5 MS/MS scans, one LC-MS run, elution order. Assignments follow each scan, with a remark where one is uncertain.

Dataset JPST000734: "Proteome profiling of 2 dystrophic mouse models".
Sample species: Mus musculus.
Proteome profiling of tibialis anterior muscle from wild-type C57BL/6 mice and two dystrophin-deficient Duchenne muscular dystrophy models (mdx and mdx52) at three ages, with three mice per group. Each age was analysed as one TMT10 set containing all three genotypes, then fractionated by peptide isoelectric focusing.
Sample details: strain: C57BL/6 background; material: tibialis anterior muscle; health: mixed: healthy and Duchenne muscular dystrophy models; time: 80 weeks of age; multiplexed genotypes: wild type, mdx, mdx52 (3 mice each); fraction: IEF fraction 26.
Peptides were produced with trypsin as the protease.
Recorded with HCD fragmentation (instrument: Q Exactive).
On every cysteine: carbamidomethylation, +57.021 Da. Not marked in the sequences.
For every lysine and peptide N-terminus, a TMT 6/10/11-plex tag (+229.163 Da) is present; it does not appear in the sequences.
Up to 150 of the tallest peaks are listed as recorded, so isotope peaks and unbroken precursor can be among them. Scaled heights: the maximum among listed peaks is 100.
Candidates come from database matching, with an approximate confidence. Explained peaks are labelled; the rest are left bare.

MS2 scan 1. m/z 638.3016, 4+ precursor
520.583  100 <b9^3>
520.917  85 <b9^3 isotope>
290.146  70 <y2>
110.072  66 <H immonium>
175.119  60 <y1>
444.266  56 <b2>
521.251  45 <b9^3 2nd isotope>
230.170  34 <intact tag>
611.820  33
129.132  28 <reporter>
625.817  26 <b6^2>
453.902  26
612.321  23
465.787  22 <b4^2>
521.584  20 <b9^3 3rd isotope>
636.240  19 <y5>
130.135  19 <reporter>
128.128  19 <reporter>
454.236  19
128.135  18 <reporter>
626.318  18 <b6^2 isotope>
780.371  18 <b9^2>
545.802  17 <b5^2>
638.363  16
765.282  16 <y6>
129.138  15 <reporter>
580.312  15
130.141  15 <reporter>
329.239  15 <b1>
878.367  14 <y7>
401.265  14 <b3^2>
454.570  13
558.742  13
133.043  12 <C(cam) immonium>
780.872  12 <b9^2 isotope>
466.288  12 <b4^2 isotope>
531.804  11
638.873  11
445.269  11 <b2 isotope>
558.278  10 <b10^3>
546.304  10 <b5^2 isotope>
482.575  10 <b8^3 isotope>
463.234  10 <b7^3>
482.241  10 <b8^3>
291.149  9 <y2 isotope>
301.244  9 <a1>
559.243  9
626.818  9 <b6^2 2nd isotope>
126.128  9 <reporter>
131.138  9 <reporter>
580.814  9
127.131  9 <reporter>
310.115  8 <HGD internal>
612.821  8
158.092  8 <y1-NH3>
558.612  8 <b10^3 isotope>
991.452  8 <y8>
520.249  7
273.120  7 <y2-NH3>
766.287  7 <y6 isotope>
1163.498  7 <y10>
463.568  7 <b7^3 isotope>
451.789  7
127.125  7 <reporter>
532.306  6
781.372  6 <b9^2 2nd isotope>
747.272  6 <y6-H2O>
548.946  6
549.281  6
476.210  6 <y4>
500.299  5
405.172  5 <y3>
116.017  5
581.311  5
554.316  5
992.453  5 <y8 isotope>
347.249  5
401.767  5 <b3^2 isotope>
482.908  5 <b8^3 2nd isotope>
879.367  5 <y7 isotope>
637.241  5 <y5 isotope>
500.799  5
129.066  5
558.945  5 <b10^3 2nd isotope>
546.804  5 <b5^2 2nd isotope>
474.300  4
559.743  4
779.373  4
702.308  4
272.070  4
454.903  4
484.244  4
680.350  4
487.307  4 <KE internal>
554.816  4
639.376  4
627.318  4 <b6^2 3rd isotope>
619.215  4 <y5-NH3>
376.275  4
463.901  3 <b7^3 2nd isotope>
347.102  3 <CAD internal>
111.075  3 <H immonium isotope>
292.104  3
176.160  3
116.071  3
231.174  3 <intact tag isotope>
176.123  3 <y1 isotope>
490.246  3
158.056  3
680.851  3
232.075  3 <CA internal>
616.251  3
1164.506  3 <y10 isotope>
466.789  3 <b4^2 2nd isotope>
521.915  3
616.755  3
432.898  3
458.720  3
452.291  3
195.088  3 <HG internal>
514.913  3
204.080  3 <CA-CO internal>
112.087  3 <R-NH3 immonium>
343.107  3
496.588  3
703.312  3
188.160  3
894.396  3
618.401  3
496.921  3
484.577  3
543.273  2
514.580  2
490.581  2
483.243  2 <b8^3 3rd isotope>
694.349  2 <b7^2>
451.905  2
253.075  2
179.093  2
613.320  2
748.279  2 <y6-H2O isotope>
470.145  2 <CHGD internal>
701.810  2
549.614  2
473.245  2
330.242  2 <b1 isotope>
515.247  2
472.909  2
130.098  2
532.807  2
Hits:
1. VN[Deamidated]KECCHGDLLECADDR 99%
Precursor mass error: +2.3 ppm; Explained intensity: 74%; Protein match: Albumin (Alb, P07724); Location: 265-281; Protein's organism: Mus musculus; Residues whose order the peaks leave open: none

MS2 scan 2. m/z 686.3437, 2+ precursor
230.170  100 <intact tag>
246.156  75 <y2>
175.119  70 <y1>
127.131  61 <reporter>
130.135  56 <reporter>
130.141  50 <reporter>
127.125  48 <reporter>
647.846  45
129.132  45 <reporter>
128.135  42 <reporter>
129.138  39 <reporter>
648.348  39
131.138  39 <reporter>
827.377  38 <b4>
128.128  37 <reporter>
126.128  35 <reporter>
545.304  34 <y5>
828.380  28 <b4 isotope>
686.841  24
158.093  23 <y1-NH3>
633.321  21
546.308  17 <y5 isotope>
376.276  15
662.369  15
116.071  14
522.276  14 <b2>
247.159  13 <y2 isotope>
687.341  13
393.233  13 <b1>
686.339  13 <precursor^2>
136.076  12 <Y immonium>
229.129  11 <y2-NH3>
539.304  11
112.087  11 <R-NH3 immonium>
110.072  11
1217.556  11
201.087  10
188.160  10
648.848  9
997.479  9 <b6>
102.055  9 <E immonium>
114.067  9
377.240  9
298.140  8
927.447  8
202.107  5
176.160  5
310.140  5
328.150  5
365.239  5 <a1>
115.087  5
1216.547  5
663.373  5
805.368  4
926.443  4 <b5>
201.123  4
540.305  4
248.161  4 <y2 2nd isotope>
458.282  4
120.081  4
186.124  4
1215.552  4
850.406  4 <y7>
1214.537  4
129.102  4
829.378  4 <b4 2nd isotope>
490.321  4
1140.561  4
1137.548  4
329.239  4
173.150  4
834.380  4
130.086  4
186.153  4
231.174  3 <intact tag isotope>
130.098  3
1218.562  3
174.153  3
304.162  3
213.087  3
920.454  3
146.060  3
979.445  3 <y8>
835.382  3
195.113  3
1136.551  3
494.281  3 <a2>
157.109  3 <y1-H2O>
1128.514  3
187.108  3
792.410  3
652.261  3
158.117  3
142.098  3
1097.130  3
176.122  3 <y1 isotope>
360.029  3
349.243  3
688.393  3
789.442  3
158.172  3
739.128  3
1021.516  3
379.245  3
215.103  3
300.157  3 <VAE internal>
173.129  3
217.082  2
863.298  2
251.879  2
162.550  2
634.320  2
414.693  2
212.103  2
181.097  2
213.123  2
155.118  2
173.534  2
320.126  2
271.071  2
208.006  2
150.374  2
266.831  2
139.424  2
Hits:
1. YEW[Trp->Kynurenin]DVAEAR 90%
Precursor mass error: +4.3 ppm; Explained intensity: 66%; Protein match: Elongation factor 2 (Eef2, P58252); Location: 639-647; Protein's organism: Mus musculus; Residues whose order the peaks leave open: W3-D4

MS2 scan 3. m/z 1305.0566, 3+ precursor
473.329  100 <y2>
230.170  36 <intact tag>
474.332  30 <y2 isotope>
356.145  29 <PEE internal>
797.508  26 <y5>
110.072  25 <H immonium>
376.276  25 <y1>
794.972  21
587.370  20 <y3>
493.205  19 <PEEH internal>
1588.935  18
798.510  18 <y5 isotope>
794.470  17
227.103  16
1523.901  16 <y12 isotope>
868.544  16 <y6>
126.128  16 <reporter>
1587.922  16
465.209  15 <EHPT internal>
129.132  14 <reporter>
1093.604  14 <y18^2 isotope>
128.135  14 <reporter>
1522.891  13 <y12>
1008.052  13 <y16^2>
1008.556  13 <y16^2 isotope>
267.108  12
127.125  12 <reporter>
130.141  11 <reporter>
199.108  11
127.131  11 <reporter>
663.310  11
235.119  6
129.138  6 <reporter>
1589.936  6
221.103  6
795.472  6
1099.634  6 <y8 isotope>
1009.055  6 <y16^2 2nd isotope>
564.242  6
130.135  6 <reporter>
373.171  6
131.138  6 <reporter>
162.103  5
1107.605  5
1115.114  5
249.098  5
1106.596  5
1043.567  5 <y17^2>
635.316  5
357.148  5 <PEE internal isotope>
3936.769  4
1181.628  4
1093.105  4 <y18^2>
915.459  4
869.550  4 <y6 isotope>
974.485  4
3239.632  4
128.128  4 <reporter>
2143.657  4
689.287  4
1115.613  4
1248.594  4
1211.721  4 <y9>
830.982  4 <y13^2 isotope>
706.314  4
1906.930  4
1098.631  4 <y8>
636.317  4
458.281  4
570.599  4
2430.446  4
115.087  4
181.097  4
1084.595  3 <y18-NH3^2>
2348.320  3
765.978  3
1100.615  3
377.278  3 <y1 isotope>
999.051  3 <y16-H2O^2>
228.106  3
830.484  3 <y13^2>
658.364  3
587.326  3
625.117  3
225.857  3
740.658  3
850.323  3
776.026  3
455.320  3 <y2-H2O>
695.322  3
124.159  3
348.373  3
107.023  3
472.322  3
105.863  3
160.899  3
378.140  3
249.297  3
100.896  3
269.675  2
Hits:
1. IWHHTFYNELRVAPEEHPTLLTEAPLNPK selected as M+2 55%
2. IWHHSFYNELRVALEEHPTLLTEAPLNPK 30%
3. anything else 15%
More than one sequence is compatible with the scan.

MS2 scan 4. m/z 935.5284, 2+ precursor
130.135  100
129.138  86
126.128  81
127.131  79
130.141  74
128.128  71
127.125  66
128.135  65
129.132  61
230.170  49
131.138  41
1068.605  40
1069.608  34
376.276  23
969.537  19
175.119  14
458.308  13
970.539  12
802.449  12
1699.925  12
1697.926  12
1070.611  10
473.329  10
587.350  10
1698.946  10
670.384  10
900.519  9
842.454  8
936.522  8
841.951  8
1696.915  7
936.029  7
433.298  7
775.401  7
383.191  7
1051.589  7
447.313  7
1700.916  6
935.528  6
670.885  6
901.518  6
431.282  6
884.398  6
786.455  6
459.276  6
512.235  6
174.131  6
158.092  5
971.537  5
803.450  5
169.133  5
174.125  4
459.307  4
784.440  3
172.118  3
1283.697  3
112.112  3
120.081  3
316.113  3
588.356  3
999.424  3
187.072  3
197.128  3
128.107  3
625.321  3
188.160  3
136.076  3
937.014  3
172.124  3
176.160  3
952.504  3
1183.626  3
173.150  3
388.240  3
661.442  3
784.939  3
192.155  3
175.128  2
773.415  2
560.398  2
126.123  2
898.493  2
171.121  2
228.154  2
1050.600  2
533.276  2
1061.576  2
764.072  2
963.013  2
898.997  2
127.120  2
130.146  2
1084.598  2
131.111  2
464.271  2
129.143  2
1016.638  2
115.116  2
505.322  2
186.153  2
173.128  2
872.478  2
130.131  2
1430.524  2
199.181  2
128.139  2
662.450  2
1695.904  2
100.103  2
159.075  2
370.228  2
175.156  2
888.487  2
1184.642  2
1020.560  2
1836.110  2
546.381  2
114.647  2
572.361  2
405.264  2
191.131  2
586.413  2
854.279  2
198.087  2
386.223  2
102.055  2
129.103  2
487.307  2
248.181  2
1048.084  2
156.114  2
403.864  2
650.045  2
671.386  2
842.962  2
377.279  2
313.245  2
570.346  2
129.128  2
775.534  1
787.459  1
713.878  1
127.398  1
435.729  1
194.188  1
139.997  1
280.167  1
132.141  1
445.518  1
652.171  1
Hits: unknown

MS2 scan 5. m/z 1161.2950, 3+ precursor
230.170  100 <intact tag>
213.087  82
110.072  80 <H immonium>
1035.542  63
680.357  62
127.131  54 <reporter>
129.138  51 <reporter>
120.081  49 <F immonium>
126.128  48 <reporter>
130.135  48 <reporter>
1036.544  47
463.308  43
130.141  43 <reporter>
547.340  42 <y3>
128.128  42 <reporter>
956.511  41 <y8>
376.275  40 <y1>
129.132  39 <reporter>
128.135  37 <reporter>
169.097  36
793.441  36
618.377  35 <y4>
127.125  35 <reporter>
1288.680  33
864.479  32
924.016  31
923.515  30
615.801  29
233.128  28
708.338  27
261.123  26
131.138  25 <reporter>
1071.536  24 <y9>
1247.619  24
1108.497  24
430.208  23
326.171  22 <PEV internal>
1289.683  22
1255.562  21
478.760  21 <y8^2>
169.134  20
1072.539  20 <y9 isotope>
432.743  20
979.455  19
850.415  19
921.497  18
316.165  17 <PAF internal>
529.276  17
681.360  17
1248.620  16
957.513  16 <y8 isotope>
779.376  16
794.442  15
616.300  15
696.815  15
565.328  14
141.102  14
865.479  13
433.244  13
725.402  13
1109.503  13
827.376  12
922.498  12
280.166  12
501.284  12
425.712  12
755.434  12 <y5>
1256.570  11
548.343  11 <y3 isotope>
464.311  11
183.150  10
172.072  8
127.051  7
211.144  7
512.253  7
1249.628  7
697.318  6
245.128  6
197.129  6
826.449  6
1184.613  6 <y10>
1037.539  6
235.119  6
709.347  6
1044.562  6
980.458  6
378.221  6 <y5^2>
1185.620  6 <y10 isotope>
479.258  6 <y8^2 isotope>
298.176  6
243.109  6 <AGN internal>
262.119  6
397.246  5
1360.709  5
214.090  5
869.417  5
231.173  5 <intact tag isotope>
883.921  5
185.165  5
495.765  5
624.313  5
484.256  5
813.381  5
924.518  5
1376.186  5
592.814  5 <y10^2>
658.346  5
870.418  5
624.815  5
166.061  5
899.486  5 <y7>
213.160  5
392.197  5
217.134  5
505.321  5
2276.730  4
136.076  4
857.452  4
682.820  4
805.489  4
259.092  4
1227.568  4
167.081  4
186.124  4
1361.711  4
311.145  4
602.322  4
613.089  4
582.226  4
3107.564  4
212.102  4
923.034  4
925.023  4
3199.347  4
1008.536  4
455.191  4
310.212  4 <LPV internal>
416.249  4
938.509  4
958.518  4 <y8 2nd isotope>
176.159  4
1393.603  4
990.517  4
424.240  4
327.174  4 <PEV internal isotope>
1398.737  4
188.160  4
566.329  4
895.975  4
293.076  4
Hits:
1. HIADLAGNPEVILPVPAFN[Deamidated]VIN[Deamidated]GGSHAGNK 50%
2. HIADLAGN[Deamidated]PEVILPVPAFNVIN[Deamidated]GGSHAGNK 10%
3. anything else 40%
Localization is not certain.